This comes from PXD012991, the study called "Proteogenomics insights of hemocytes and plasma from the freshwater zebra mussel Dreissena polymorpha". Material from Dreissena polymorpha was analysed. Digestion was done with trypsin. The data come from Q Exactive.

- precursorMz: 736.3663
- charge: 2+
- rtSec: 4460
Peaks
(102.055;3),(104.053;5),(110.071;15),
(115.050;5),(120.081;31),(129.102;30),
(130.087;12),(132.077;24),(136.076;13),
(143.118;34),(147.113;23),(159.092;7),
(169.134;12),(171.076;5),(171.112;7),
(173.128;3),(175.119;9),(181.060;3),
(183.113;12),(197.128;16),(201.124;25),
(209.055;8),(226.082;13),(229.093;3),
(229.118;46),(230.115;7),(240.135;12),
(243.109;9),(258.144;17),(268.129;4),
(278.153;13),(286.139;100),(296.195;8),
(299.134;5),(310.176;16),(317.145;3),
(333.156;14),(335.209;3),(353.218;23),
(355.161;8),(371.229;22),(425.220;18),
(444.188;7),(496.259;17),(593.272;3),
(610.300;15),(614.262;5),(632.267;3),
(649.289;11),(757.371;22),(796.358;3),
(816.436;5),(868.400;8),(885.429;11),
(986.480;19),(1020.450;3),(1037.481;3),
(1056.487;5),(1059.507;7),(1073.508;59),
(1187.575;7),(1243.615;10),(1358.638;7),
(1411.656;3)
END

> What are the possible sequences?
- IDGISTQFNAFMK, probability 0.99

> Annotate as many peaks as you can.
286.139 [b(3)], 1073.508 [y(9)], 229.118 [b(2)], 143.118 [internal GI-CO], 120.081 [immonium F], 129.102 [y(1)-H2O], 201.124 [a(2)], 147.113 [y(1)], 757.371 [y(6)], 986.480 [y(8)], 425.220 [y(3)], 258.144 [a(3)], 496.259 [y(4)], 610.300 [y(5)], 333.156 [internal FNA], 278.153 [y(2)], 130.087 [y(1)-NH3], 885.429 [y(7)], 1243.615 [y(11)], 868.400 [y(7)-NH3], 171.112 [internal GI], 1358.638 [y(12)], 230.115 [internal TQ], 1056.487 [y(9)-NH3], 299.134 [internal STQ-H2O], 104.053 [immonium M], 268.129 [b(3)-H2O], 593.272 [y(5)-NH3], 317.145 [internal STQ]